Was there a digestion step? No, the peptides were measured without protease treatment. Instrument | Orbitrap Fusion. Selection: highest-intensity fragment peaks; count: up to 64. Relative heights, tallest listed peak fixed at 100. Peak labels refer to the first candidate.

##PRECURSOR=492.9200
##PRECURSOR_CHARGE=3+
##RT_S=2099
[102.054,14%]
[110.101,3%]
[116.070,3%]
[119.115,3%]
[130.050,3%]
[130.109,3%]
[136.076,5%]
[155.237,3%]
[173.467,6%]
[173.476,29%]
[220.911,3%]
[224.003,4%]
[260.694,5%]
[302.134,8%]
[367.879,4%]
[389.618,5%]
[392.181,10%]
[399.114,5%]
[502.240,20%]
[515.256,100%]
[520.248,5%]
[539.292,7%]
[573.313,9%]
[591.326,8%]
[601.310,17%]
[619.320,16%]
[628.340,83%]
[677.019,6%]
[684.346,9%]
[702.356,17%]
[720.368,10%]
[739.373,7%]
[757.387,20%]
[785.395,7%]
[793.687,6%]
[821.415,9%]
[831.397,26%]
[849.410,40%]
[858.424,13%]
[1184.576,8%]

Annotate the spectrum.
302.134: y3, 515.256: y5, 628.340: y6, 757.387: y7, 858.424: y8, 520.248: b4, 619.320: b5, 720.368: b6, 849.410: b7, 739.373: y7-18, 502.240: b4-18, 601.310: b5-18, 702.356: b6-18, 831.397: b7-18, 102.054: a1, 591.326: a5, 821.415: a7, 136.076: immonium Y

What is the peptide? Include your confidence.
EYRAVTELGRPDA 0.99

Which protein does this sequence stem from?
HLA class II histocompatibility antigen, DR beta 5 chain (HLA-DRB5, Q30154), residues 75 to 87.

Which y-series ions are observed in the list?
y3, y5, y6, y7 and y8.

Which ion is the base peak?
m/z 515.256 = y5; the last 5 residues (GRPDA), charge 1+.